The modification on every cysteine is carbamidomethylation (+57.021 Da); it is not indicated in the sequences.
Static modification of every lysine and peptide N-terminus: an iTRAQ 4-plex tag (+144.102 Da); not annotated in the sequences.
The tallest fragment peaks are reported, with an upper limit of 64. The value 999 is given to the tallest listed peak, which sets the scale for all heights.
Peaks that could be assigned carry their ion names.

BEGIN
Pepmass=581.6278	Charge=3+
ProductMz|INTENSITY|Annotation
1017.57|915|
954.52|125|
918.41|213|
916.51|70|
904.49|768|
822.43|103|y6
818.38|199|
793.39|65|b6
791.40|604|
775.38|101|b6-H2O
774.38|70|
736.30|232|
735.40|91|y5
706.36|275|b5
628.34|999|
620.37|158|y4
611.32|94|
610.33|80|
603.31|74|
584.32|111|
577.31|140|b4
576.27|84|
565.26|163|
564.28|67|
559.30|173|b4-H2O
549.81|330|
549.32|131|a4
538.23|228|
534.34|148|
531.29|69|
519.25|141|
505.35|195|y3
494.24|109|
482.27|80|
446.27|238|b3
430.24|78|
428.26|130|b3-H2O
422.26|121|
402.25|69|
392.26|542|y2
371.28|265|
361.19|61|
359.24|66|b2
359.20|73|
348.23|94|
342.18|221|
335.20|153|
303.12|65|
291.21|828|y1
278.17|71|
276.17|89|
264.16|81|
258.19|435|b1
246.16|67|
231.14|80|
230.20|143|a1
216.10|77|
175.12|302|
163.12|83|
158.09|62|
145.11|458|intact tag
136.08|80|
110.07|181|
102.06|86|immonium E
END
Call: LTSMESQSDDITK - 0.99
Formula: C66[13C]6H123N17[15N]2O28S
Error: -1.8 ppm
Protein: Dynein axonemal intermediate chain 1 (Dnai1, Q8C0M8)
Protein positions: 267-279
Organism: Mus musculus
Order not fixed by the main ion series: none

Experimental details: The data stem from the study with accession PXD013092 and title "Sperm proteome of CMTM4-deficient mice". This sample is of Mus musculus origin. Conditions of this sample: material: sperm; itraq mix: Cmtm4 knockout and wild type. Proteins were subjected to digestion with trypsin. Spectra were acquired on Q Exactive.